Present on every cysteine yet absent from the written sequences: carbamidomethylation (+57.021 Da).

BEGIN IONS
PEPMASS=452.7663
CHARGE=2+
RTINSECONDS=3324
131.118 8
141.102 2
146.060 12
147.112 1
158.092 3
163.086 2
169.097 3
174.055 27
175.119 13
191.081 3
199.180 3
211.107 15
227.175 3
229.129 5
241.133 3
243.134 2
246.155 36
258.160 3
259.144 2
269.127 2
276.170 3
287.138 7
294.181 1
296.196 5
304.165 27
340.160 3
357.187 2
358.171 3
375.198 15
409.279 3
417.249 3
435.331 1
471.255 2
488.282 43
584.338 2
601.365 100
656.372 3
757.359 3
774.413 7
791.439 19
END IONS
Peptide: LIFNLER
Posterior probability: 90%
Precursor error: +0.3 ppm | Intensity explained: 59% | Bonds covered: 5 of 6
Marked peaks:
y1: 175.119
y2: 304.165
y3: 417.249
y6: 791.439
b2: 227.175
b4: 488.282
b5: 601.365
y1-NH3: 158.092
y2-NH3: 287.138
y6-NH3: 774.413
b4-NH3: 471.255
b5-NH3: 584.338
a2: 199.180
internal-LE: 243.134

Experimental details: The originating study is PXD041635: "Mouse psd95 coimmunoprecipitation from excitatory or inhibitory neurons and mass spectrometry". The analysed material came from Mus musculus. Experimental condition: genotype: PSD95-GFP knock-in, Cre in vGAT inhibitory neurons; neuron type: inhibitory; extract: GFP nanobody pull-down of PSD95 complexes. Enzyme: trypsin. Instrument = LTQ; fragmentation = HCD.